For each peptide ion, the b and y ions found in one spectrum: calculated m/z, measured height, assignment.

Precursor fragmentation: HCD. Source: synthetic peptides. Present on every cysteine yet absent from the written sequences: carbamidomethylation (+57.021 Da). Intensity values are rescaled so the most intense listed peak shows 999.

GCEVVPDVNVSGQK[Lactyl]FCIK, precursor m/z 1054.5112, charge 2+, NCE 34
147.113	463	y(1)
260.197	325	y(2)
347.102	938	b(3)
446.170	999	b(4)
844.901	182	b(15)^2+
856.387	136	b(8)
952.492	350	y(7)

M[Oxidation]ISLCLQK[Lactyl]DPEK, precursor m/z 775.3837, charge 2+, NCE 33
147.113	326	y(1)
261.127	814	b(2)
276.155	77	y(2)
348.159	402	b(3)
373.208	999	y(3)
461.243	40	b(4)
488.235	298	y(4)
688.351	395	y(5)
816.410	462	y(6)
929.494	442	y(7)

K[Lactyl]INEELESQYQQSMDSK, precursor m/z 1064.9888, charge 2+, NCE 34
147.113	33	y(1)
234.145	156	y(2)
314.207	165	b(2)
349.172	93	y(3)
428.250	120	b(3)
480.212	77	y(4)
557.293	93	b(4)
567.244	223	y(5)
686.336	999	b(5)
695.303	120	y(6)
799.420	21	b(6)
823.361	88	y(7)
928.462	17	b(7)
986.425	147	y(8)
1114.483	49	y(9)
1201.515	186	y(10)
1330.558	133	y(11)
1443.642	103	y(12)
1572.685	47	y(13)
1701.727	21	y(14)
1815.770	54	y(15)

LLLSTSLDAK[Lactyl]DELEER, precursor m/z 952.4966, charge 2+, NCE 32
175.119	283	y(1)
227.175	999	b(2)
304.162	208	y(2)
340.259	104	b(3)
427.292	165	b(4)
433.204	125	y(3)
528.339	9	b(5)
615.371	5	b(6)
645.315	87	y(10)^2+
675.331	182	y(5)
688.831	24	y(11)^2+
790.358	288	y(6)
839.413	95	y(14)^2+
990.474	192	y(7)
1176.538	506	y(9)
1289.622	293	y(10)
1376.654	391	y(11)
1477.702	154	y(12)
1564.734	286	y(13)
1677.818	160	y(14)

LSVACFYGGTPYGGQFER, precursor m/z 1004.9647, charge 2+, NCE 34
175.119	202	y(1)
201.123	141	b(2)
300.192	103	b(3)
304.162	45	y(2)
371.229	92	b(4)
451.230	78	y(3)
531.260	20	b(5)
579.289	23	y(4)
636.310	57	y(5)
678.328	14	b(6)
693.331	191	y(6)
856.395	58	y(7)
953.448	999	y(8)
955.434	103	b(9)
1054.495	118	y(9)
1056.482	20	b(10)
1111.517	283	y(10)
1168.538	964	y(11)
1316.598	12	b(12)
1331.601	676	y(12)
1478.670	351	y(13)
1638.701	188	y(14)
1709.738	85	y(15)

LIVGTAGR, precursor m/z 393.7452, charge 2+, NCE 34
175.119	160	y(1)
227.175	162	b(2)
232.140	21	y(2)
303.178	57	y(3)
404.225	60	y(4)
461.247	427	y(5)
560.315	999	y(6)
673.399	77	y(7)

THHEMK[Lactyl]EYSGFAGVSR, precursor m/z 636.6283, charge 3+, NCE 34
175.119	777	y(1)
239.114	235	b(2)
253.111	108	b(4)^2+
262.151	91	y(2)
376.173	160	b(3)
418.241	556	y(4)
418.690	380	b(6)^2+
483.211	573	b(7)^2+
489.278	758	y(5)
505.215	214	b(4)
564.743	199	b(8)^2+
693.368	993	y(7)
780.400	999	y(8)
836.372	280	b(6)
943.463	433	y(9)
965.415	632	b(7)
1072.506	170	y(10)
1128.478	74	b(8)

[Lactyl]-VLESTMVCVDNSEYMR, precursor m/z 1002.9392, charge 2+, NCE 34
172.097	67	b(1)
175.119	308	y(1)
285.181	999	b(2)
306.159	107	y(2)
414.223	960	b(3)
469.223	208	y(3)
501.255	61	b(4)
598.265	78	y(4)
602.303	37	b(5)
685.297	107	y(5)
733.344	31	b(6)
799.340	561	y(6)
832.412	31	b(7)
914.367	430	y(7)
1013.436	295	y(8)

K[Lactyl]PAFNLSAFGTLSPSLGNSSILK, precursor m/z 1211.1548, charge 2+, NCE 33
147.113	152	y(1)
260.197	218	y(2)
298.176	388	b(2)
369.213	999	b(3)
516.282	205	b(4)
547.345	162	y(5)
630.325	122	b(5)
661.388	162	y(6)
718.409	284	y(7)
743.409	165	b(6)
1015.578	779	y(10)
1102.610	418	y(11)
1316.742	120	y(13)
1373.763	250	y(14)

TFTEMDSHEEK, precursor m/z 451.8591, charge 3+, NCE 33
147.113	238	y(1)
203.103	999	y(3)^2+
249.123	270	b(2)
271.632	71	y(4)^2+
276.155	175	y(2)
315.148	151	y(5)^2+
350.171	28	b(3)
372.662	39	y(6)^2+
405.198	141	y(3)
438.182	124	y(7)^2+
502.703	46	y(8)^2+
542.257	246	y(4)
553.227	71	y(9)^2+
626.761	14	y(10)^2+
629.289	475	y(5)
744.316	582	y(6)
875.356	895	y(7)
1004.399	197	y(8)
1105.447	42	y(9)

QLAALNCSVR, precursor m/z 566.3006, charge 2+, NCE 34
175.119	697	y(1)
242.150	110	b(2)
274.187	32	y(2)
313.187	97	b(3)
361.219	59	y(3)
374.692	21	y(6)^2+
384.224	19	b(4)
521.250	175	y(4)
635.293	524	y(5)
748.377	455	y(6)
819.414	448	y(7)
858.414	22	b(8)
890.451	999	y(8)
1003.535	90	y(9)